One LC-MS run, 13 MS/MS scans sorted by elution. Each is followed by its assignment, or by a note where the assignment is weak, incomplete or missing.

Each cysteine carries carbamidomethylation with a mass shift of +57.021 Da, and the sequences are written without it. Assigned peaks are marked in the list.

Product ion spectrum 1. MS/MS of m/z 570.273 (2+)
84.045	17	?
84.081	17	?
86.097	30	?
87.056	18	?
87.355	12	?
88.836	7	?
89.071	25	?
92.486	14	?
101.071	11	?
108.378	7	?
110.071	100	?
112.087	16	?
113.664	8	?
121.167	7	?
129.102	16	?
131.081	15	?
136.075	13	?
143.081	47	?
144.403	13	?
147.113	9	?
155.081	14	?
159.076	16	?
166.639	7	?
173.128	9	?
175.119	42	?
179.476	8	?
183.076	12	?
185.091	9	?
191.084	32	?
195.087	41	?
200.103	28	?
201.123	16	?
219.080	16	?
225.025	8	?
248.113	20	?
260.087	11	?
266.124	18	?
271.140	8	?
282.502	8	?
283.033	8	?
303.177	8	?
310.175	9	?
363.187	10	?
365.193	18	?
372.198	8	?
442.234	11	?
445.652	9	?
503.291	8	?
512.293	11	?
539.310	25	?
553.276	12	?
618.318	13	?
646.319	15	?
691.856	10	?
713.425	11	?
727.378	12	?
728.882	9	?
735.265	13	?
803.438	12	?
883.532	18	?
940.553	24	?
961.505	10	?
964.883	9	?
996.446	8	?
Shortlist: not identified

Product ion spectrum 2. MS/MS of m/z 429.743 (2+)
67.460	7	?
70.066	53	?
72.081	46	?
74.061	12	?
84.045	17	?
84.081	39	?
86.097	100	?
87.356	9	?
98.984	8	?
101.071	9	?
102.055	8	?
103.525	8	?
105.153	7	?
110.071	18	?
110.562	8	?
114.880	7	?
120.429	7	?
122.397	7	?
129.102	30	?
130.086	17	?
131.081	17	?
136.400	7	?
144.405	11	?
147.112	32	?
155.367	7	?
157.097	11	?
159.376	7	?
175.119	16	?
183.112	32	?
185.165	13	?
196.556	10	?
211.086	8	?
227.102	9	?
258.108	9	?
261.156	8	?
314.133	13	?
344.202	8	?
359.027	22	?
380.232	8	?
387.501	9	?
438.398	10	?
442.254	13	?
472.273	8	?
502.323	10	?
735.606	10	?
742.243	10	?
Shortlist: no peptide assigned

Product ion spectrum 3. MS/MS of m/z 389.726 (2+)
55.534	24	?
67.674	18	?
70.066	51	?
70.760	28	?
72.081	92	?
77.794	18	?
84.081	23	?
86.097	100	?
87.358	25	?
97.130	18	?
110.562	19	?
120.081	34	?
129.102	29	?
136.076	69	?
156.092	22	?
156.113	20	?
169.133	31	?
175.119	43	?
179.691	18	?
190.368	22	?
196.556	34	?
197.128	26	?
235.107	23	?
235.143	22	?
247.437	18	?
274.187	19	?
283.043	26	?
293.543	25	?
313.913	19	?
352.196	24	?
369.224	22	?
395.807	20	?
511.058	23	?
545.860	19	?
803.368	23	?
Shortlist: unidentified

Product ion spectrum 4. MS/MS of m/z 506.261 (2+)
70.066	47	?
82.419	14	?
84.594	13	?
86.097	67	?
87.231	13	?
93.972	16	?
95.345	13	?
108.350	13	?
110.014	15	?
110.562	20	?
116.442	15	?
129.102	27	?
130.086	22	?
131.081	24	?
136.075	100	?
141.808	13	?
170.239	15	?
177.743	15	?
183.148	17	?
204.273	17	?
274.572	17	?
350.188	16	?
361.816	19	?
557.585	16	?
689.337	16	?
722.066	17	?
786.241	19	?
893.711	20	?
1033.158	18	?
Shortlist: no peptide assigned

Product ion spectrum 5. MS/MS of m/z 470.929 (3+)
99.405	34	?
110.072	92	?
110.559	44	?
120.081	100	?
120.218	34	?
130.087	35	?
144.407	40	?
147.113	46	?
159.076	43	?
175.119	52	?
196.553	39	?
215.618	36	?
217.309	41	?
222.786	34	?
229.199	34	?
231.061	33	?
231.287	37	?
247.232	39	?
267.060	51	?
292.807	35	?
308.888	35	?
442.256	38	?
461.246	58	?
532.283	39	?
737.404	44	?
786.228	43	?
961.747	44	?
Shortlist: unidentified

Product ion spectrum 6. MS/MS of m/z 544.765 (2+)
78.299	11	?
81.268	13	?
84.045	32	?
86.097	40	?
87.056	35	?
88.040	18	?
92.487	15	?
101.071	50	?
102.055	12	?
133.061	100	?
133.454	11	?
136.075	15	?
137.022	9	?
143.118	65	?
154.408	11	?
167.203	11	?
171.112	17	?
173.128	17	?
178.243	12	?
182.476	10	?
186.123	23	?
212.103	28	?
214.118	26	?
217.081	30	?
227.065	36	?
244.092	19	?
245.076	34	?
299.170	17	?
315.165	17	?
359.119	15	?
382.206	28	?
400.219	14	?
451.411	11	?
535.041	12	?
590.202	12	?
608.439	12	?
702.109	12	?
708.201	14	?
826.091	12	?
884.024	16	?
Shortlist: unassigned

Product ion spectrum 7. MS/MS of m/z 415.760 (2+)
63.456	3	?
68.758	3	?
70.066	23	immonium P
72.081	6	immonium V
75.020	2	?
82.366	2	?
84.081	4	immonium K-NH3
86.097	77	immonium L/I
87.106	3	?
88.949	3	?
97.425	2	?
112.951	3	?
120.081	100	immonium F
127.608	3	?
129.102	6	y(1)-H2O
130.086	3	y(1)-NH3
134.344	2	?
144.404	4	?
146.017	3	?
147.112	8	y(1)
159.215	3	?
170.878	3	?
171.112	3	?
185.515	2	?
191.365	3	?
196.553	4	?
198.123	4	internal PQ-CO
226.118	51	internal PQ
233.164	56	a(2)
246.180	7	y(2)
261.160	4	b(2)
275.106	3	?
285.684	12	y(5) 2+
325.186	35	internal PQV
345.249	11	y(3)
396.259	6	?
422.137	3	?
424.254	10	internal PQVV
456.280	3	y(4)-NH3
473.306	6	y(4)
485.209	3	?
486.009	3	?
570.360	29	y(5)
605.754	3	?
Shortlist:
#1 LFPQVVK - moderate, 80%

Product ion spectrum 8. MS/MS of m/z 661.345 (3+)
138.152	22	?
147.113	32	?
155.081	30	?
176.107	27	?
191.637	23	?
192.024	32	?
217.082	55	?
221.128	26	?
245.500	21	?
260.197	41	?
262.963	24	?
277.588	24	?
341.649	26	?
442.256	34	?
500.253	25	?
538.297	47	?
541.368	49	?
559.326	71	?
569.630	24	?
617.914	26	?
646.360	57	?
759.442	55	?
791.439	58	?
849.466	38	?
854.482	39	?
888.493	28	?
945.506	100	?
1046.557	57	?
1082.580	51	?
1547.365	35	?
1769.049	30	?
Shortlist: no reliable match

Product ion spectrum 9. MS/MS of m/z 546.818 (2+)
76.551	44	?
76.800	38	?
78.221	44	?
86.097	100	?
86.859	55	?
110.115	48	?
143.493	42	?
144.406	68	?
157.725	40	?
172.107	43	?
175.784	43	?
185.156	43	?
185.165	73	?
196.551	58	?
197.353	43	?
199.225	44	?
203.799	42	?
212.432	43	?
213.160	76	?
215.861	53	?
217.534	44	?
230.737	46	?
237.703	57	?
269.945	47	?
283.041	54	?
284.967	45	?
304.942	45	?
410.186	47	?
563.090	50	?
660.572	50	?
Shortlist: no confident match

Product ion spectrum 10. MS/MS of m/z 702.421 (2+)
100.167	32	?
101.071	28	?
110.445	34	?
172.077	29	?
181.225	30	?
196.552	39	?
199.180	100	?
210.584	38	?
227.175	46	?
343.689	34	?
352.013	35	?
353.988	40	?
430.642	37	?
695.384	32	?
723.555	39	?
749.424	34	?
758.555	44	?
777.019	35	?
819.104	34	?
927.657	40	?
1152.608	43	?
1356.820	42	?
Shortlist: unidentified

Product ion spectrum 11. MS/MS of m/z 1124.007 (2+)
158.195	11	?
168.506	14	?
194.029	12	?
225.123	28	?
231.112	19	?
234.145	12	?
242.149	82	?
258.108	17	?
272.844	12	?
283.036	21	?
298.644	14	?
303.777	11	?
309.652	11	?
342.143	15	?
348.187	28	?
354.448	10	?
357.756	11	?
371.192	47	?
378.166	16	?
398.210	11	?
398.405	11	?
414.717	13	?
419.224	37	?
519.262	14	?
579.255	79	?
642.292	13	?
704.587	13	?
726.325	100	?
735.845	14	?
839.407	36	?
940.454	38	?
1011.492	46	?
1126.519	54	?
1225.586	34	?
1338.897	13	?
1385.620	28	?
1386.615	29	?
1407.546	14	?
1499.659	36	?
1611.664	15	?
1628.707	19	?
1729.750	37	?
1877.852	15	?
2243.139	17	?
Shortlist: unidentified

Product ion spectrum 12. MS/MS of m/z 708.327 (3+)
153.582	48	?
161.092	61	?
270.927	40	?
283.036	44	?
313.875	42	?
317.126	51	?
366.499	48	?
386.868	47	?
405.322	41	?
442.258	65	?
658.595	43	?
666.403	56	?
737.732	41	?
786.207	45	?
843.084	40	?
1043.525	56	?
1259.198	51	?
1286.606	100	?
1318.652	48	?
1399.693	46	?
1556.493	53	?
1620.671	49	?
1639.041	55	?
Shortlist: not identified

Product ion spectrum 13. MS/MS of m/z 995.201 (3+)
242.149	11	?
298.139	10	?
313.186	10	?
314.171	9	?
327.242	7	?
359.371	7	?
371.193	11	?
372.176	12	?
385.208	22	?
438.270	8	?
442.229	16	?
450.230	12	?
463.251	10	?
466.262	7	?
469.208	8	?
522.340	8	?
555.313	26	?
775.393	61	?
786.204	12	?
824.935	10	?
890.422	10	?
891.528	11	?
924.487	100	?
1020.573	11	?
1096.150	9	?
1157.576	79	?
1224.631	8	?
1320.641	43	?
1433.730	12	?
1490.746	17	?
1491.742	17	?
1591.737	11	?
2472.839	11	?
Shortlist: unidentified
Some peaks fit a peptide that may have been co-isolated: AIAELGIYPAVDPLDSTSR [z=2] - 385.208: b(4), 450.230: y(4), 555.313: b(6), 775.393: y(7), 890.422: y(8), 1157.576: y(11), 1320.641: y(12), 1433.730: y(13), 1490.746: y(14)

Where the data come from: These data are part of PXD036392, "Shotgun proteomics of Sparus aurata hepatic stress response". The biological source of the sample is Sparus aurata. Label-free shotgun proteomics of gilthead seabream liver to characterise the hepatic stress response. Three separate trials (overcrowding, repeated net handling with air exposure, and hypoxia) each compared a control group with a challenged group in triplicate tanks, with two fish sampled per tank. The sample was digested using trypsin. Mass spectrometer used: Q Exactive.